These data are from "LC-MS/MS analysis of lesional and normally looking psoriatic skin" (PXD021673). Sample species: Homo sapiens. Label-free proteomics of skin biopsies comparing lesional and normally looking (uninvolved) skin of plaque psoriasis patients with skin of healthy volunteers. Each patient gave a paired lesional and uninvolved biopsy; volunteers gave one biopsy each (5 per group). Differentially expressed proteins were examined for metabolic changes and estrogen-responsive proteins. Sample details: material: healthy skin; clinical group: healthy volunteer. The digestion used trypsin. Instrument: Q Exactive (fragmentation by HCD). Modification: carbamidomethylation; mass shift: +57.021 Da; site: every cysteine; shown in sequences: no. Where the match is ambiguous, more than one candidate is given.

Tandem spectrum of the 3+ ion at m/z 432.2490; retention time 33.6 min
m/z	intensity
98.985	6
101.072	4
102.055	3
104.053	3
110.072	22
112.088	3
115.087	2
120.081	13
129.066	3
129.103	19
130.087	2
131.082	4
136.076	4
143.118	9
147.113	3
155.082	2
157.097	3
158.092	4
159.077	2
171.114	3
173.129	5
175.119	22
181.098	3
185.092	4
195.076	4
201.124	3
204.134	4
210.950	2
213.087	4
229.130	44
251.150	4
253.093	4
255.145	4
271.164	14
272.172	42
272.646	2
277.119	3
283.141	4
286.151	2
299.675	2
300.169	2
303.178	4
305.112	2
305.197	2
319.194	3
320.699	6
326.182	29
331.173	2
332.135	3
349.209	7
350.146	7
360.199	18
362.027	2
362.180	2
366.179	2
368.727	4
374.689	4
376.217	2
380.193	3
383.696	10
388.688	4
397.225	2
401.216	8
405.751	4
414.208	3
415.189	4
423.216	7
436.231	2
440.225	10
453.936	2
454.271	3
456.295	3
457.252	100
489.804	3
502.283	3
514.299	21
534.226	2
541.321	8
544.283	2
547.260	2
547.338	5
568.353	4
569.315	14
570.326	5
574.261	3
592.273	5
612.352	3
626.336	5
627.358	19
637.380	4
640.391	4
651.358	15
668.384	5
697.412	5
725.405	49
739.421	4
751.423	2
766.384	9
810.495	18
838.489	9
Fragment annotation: 101.07 = a2; 112.09 = imm R-NH3; 129.07 = b2; 129.10 = int. GV-CO; 143.12 = int. GL-CO; 155.08 = int. PG; 157.10 = int. GV; 158.09 = y1-NH3; 171.11 = int. GL; 175.12 = y1; 229.13 = y4++; 283.14 = int. PGQ; 286.15 = y2-NH3; 303.18 = y2; 326.18 = b7-NH3++; 360.20 = y3; 440.23 = y4-NH3; 457.25 = y4; 541.32 = a6; 569.32 = b6; 612.35 = y12++; 627.36 = y6; 640.39 = a7; 651.36 = b7-NH3; 668.38 = b7; 697.41 = a8; 725.41 = b8; 810.50 = a9; 838.49 = b9
Top candidate: AGQRGVVGLPGQR (0.99)
Modifications: none | Theoretical neutral mass: 1293.7266 Da | Error: -1.1 ppm | Bond coverage: 9 of 12 | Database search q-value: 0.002 | Specificity: one end was not made by the enzyme | Order taken from the database: Q3-V6